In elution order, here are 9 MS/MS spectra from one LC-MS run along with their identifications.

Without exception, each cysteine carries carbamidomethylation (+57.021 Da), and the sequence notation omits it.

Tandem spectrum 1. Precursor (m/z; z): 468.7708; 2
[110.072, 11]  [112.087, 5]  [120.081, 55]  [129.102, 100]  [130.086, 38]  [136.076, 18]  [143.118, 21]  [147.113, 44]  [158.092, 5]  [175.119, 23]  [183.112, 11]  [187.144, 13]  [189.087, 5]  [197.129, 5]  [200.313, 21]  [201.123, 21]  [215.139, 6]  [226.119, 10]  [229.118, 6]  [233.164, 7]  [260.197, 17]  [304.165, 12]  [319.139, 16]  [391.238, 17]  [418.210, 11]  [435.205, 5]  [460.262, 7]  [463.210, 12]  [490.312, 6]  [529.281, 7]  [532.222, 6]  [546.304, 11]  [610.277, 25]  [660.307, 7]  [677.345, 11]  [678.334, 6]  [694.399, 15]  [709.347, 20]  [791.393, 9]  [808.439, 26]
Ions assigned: y1+ +K (147.113), y2+ +L (260.197), y3+ +M (391.238), y6+ +GFV (694.399), y7+ +N (808.439), b5+ (546.304), b6+ +M (677.345), y1-H2O+ (129.102), y1-NH3+ (130.086), b2-NH3+ (226.119), b5-NH3+ (529.281), precursor-NH3++ (460.262), int GFV (304.165), int NGF (319.139), int NGFV (418.210), int GFVM (435.205), imm F (120.081)
Plausible peptides:
  KNGFVMLK	99%
Elemental formula: C43H73N11O10S | Matched intensity: 60% | Cleavages seen: 5 of 7 | Organism: Tenebrio molitor | Observed mass: 935.527 Da

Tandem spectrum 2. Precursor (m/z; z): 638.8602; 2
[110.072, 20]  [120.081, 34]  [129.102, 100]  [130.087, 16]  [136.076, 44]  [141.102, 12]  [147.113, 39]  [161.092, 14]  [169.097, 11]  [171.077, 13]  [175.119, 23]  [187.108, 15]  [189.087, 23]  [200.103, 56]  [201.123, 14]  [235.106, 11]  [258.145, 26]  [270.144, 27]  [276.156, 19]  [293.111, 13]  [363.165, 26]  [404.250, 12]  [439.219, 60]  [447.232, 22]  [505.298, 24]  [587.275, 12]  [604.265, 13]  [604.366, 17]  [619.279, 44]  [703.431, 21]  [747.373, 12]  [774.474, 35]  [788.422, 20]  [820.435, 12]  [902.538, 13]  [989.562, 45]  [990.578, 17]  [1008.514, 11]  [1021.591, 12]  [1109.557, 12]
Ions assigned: y1+ +K (147.113), y4+ +GSL (404.250), y5+ +T (505.298), y6+ +V (604.366), y7+ +V (703.431), y8+ +A (774.474), y9+ +Q (902.538), y10+ +S (989.562), b2+ +TS (189.087), y1-H2O+ (129.102), y1-NH3+ (130.087), b2-H2O+ (171.077), b3-H2O+ (270.144), a2+ (161.092), int VTG (258.145)
Plausible peptides:
  TSVSQAVVTGSLK	99%
Elemental formula: C54H97N15O20 | Matched intensity: 44% | Cleavages seen: 9 of 12 | Observed mass: 1275.706 Da

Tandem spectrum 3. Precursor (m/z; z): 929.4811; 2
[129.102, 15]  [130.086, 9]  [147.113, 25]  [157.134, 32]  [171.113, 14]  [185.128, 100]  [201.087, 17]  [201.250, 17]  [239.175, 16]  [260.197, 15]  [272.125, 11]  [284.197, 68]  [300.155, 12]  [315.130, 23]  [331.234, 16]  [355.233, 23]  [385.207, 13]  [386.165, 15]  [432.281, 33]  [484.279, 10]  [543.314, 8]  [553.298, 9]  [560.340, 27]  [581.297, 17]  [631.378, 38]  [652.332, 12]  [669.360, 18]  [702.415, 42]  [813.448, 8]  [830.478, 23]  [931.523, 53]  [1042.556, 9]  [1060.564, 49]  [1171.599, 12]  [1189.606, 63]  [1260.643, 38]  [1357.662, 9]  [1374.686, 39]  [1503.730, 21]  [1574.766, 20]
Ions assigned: y1+ +K (147.113), y2+ +I (260.197), y3+ +A (331.234), y4+ +T (432.281), y5+ +Q (560.340), y6+ +A (631.378), y7+ +A (702.415), y8+ +Q (830.478), y9+ +T (931.523), y10+ +E (1060.564), y11+ +E (1189.606), y12+ +A (1260.643), y13+ +N (1374.686), y14+ +E (1503.730), y15+ +A (1574.766), b2+ +AL (185.128), b3+ +V (284.197), b4+ +A (355.233), b5+ +E (484.279), b7+ +NA (669.360), y1-H2O+ (129.102), y1-NH3+ (130.086), y5-NH3+ (543.314), y8-NH3+ (813.448), y10-H2O+ (1042.556), y11-H2O+ (1171.599), y13-NH3+ (1357.662), b6-NH3+ (581.297), b7-NH3+ (652.332), a2+ (157.134), int VA (171.113), int AE (201.087), int VAE (300.155), int AEN (315.130), int AENA (386.165)
Plausible peptides:
  ALVAENAEETQAAQTAIK	99%
Elemental formula: C78H132N22O30 | Matched intensity: 93% | Cleavages seen: 16 of 17 | Organism: Tenebrio molitor | Observed mass: 1856.948 Da

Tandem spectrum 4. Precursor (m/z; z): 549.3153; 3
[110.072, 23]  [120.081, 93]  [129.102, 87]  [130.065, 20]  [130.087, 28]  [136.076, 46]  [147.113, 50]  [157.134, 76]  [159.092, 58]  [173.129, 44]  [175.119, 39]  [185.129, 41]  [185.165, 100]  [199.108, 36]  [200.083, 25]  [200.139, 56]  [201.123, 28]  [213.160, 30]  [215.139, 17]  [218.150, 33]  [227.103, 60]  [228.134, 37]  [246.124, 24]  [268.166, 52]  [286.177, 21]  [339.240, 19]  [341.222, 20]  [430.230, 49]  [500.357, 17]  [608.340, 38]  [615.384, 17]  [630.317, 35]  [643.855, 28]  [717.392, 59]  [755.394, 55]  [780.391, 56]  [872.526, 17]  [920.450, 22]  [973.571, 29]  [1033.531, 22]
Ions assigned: y1+ +R (175.119), y4+ +ILV (500.357), y5+ +D (615.384), y7+ +EK (872.526), y8+ +T (973.571), y10++ +NQ (608.340), y11++ +A (643.855), y12++ +F (717.392), b2+ +LV (213.160), a2+ (185.165), imm F (120.081)
Plausible peptides:
  LVFANQTEKDILVR	99%
Elemental formula: C74H124N20O22 | Matched intensity: 29% | Cleavages seen: 8 of 13 | Organism: Tenebrio molitor | Observed mass: 1644.924 Da

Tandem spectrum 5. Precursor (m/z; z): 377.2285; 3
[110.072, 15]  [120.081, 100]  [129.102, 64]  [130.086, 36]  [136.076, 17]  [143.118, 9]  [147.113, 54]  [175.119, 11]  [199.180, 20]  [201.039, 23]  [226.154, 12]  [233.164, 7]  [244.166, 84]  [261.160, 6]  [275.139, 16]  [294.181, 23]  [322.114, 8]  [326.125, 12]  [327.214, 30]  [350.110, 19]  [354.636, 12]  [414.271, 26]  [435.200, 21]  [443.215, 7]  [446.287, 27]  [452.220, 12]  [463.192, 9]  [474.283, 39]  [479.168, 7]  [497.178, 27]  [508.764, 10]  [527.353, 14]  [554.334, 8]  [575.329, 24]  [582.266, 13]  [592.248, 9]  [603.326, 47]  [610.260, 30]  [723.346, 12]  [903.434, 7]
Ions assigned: y1+ +K (147.113), y2+ +P (244.166), y4+ +GI (414.271), y5+ +L (527.353), b3+ +RLG (327.214), b4+ +F (474.283), b5+ +E (603.326), y1-H2O+ (129.102), y1-NH3+ (130.086), y2-H2O+ (226.154), a4+ (446.287), a5+ (575.329), imm F (120.081)
Plausible peptides:
  RLGFELGIPK	99%
Elemental formula: C53H88N14O13 | Matched intensity: 60% | Cleavages seen: 6 of 9 | Organism: Tenebrio molitor | Observed mass: 1128.664 Da

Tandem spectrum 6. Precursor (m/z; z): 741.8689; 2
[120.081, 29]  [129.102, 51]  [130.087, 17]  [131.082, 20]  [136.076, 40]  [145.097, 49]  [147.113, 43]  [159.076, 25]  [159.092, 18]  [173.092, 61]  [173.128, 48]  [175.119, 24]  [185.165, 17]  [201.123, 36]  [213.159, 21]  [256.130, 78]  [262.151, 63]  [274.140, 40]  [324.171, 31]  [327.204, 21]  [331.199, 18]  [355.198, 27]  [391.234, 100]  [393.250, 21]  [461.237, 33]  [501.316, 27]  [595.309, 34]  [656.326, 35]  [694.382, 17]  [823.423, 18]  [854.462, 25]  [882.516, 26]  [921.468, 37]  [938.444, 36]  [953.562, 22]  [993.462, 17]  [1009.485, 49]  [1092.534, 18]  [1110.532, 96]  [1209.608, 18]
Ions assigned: y1+ +K (147.113), y3+ +FV (393.250), y5+ +SD (595.309), y6+ +V (694.382), y7+ +E (823.423), y8+ +D (938.444), y9+ +A (1009.485), y10+ +T (1110.532), y11+ +V (1209.608), b2+ +TA (173.092), b3+ +T (274.140), y1-H2O+ (129.102), y1-NH3+ (130.087), b3-H2O+ (256.130), b4-H2O+ (355.198), a2+ (145.097), int TV-CO (173.128), int TV (201.123), imm F (120.081)
Plausible peptides:
  TATVTADEVSDFVK	99%
Elemental formula: C64H103N15O25 | Matched intensity: 55% | Cleavages seen: 10 of 13 | Organism: Tenebrio molitor | Observed mass: 1481.723 Da

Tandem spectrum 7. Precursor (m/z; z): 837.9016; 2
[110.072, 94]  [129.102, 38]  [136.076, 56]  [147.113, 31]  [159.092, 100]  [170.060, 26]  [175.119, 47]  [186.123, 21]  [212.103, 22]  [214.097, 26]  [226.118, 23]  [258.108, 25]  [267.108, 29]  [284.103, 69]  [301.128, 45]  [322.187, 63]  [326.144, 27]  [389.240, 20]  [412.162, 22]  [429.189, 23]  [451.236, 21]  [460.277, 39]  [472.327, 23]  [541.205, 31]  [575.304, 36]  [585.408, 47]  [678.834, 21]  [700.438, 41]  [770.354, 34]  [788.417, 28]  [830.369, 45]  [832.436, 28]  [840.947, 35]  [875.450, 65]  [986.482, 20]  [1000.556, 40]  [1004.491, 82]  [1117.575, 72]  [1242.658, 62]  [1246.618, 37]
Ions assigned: y1+ +K (147.113), y3+ +LE (389.240), y4+ +A (460.277), y5+ +D (575.304), y7+ +NV (788.417), y8+ +S (875.450), y9+ +E (1004.491), y10+ +I (1117.575), y11+ +E (1246.618), b2+ +WN (301.128), b3+ +Q (429.189), y1-H2O+ (129.102), y9-H2O+ (986.482), y12-H2O++ (678.834), b2-NH3+ (284.103), b3-NH3+ (412.162), b4-NH3+ (541.205), int QE (258.108), imm W (159.092)
Plausible peptides:
  WNQEIESNVDALEK	99%
Elemental formula: C72H111N19O27 | Matched intensity: 50% | Cleavages seen: 10 of 13 | Organism: Tenebrio molitor | Observed mass: 1673.789 Da

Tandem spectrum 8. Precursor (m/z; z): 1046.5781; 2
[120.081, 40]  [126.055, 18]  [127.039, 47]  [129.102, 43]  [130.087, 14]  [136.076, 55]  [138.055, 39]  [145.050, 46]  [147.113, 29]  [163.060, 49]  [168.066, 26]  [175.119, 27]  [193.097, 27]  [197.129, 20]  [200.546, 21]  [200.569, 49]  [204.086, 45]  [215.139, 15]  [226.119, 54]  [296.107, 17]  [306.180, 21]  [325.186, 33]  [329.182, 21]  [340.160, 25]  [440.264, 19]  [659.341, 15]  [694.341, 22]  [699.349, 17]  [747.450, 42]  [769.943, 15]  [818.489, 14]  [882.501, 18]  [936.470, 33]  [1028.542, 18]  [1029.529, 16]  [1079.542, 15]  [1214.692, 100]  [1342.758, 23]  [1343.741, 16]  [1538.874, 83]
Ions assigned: y1+ +R (175.119), y4+ +PAP (440.264), y7+ +PPL (747.450), y8+ +A (818.489), y12+ (1214.692), y13+ +Q (1342.758), y15+ +PV (1538.874), y15++ (769.943), y17++ +PQ (882.501), b2+ +TL (215.139), b3+ +N (329.182), b2-H2O+ (197.129), int LNP (325.186), int NPQ (340.160)
Plausible peptides:
  TLNPQPVQPVAEAPPLPAPR	90%
Elemental formula: C95H154N26O27 | Matched intensity: 37% | Cleavages seen: 9 of 19 | Organism: Tenebrio molitor | Observed mass: 2091.142 Da

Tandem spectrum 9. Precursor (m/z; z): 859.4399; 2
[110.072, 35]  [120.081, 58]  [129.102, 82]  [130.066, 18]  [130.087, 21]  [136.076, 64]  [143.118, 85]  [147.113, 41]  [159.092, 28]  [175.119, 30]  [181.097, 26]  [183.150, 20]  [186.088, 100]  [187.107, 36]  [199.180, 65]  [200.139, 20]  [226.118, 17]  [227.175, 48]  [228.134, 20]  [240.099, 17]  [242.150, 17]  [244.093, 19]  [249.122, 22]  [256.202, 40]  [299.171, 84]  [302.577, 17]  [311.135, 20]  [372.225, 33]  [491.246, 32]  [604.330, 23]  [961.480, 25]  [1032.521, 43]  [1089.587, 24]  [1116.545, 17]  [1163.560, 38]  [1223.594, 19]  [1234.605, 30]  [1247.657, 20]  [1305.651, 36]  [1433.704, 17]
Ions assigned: y1+ +K (147.113), y8+ (961.480), y9+ +A (1032.521), y10+ +M (1163.560), y11+ +A (1234.605), b2+ +LL (227.175), y1-H2O+ (129.102), y1-NH3+ (130.087), a2+ (199.180)
Plausible peptides:
  LLEQAMAEENSLLEK	90%
Elemental formula: C73H124N18O27S | Matched intensity: 28% | Cleavages seen: 6 of 14 | Organism: Tenebrio molitor | Observed mass: 1716.865 Da

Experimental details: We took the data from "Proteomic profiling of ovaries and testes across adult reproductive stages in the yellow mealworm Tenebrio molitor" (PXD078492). Derived from Tenebrio molitor. Sample details: material: ovary; time: 1 days post-eclosion. Proteins were cut into peptides with trypsin. MS/MS on Q Exactive HF, fragmentation by HCD.